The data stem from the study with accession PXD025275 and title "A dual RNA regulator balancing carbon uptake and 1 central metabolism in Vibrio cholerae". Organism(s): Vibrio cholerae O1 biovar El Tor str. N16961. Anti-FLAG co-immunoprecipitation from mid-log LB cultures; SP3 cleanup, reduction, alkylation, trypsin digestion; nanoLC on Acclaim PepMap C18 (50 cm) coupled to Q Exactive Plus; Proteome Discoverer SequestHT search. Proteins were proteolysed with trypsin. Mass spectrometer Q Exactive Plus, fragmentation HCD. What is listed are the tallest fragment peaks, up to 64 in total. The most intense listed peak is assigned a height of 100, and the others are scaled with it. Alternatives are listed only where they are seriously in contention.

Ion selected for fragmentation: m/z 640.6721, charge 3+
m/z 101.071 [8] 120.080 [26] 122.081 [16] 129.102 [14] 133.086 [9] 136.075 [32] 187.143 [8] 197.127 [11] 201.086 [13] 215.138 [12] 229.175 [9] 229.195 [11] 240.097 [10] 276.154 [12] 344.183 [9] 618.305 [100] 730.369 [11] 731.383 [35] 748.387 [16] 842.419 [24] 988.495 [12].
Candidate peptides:
1. ITELAGYIAEQIGADVEK, probability 90%
Formula: C85H138N20O30 | Calculated monoisotopic mass: 1918.9888 Da | Intensity explained: 79% | Bond coverage: 7 of 17 | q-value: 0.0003 | Observed mass: 1918.994 Da
Peak labels:
* 276.154 = y2
* 618.305 = y6
* 731.383 = y7
* 988.495 = y9
* 215.138 = b2
* 344.183 = b3
* 748.387 = b7
* 129.102 = y1-H2O
* 842.419 = y8-NH3
* 197.127 = b2-H2O
* 730.369 = b7-H2O
* 187.143 = a2
* 201.086 = int. AE
* 101.071 = imm. Q
* 136.075 = imm. Y